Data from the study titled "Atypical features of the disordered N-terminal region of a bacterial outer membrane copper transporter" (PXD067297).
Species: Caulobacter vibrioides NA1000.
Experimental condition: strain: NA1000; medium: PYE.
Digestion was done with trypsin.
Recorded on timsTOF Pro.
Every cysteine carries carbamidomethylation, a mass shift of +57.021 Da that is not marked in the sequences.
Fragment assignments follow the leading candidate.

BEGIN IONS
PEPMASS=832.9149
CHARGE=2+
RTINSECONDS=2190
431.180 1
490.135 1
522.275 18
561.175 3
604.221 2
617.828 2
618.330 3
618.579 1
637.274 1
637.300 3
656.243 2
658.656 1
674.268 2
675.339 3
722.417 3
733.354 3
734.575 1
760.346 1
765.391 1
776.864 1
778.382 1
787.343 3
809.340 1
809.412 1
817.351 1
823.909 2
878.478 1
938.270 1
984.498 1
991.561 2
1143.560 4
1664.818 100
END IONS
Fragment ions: 522.275: y4; 637.300: y5 +D; 765.391: y6 +K; 878.478: y7 +I; 991.561: y8 +L; 617.828: y11 2+ +GDA; 675.339: y12 2+ +D; 431.180: b4; 674.268: b7 +GDA; 787.343: b8 +L; 1143.560: b11 +IKD; 656.243: b7-H2O; 823.909: parent-H2O 2+; 1664.818: parent
Sequence: LSDDGDALIKDPMFK
Probability: 0.99
Could also be: nothing close
Chemical formula: C73H117N17O25S | Precursor mass error: +1.5 ppm | Protein: Acyl-CoA dehydrogenase (CCNA_01368, A0A0H3C7R5) | Location: 274-288 | Protein's organism: Caulobacter vibrioides